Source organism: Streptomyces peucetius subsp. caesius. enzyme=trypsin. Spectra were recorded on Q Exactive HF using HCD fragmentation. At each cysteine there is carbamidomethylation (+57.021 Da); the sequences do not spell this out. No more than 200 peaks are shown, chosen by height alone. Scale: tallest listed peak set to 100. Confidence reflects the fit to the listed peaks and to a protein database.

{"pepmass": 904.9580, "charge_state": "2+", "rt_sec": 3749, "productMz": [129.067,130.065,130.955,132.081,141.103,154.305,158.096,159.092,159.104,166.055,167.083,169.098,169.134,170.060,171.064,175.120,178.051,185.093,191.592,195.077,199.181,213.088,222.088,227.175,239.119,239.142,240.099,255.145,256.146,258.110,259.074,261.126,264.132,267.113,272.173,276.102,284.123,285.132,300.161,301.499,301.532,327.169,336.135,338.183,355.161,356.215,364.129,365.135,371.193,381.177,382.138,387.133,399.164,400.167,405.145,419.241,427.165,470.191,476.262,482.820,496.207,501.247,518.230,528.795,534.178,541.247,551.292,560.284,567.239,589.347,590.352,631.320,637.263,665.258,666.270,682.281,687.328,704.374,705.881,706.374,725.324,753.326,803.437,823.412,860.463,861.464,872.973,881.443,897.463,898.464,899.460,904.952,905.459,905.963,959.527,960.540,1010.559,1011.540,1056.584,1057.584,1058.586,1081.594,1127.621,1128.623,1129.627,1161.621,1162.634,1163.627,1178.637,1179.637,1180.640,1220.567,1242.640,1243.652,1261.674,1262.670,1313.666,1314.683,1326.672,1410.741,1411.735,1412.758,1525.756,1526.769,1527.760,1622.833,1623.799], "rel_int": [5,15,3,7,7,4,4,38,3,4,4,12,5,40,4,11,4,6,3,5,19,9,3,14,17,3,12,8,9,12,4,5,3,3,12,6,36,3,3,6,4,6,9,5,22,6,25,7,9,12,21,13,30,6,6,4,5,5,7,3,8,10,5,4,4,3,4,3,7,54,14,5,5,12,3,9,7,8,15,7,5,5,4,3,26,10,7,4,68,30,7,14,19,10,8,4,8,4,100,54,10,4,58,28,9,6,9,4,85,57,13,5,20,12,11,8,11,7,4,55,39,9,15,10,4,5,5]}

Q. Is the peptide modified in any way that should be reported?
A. Modifications to report: none.

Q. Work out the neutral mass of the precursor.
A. The calculation (m/z − 1.00728) × 2 returns 1807.901 Da.

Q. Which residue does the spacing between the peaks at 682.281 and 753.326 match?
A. Delta = 71.045; match: alanine (A) (residue mass 71.037).

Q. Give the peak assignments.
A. {"141.103": "int(PA-28)", "159.092": "Imm-W", "169.098": "int(PA)", "175.120": "y(1)", "185.093": "int(PD-28)", "213.088": "int(PD)", "255.145": "y(2)-17", "256.146": "a(2)", "258.110": "int(ADA)", "272.173": "y(2)", "284.123": "int(DPA)", "355.161": "int(PADA)", "371.193": "int(VGVD)", "381.177": "int(PDPA)", "399.164": "b(3)", "400.167": "b(3) 13C", "419.241": "y(3)", "476.262": "y(4)", "496.207": "int(PDPAD)", "528.795": "y(10)^2", "567.239": "int(PDPADA)", "589.347": "y(5)", "590.352": "y(5) 13C", "682.281": "b(6)", "704.374": "y(6)", "705.881": "y(14)^2", "725.324": "a(7)", "753.326": "b(7)", "803.437": "y(7)", "860.463": "y(8)", "861.464": "y(8) 13C", "904.952": "precursor^2", "905.459": "precursor^2 13C", "905.963": "precursor^2 13C2", "959.527": "y(9)", "1056.584": "y(10)", "1057.584": "y(10) 13C", "1058.586": "y(10) 13C2", "1127.621": "y(11)", "1128.623": "y(11) 13C", "1129.627": "y(11) 13C2", "1220.567": "b(12)", "1242.640": "y(12)", "1243.652": "y(12) 13C", "1313.666": "y(13)", "1410.741": "y(14)", "1411.735": "y(14) 13C", "1525.756": "y(15)", "1526.769": "y(15) 13C", "1527.760": "y(15) 13C2", "1622.833": "y(16)"}

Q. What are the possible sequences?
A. WPDPADAPVGVDLGFPR
Conf.: 99%

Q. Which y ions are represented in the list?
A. y1, y2, y3, y4, y5, y6, y7, y8, y9, y10, y11, y12, y13, y14, y15 and y16.

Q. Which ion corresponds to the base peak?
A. Identity of m/z 1056.584: y(10) - the last 10 residues (PVGVDLGFPR), charge 1+.

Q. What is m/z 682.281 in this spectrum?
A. The peak at m/z 682.281 is the ion b(6), which here means the first 6 residues (WPDPAD), charge 1+.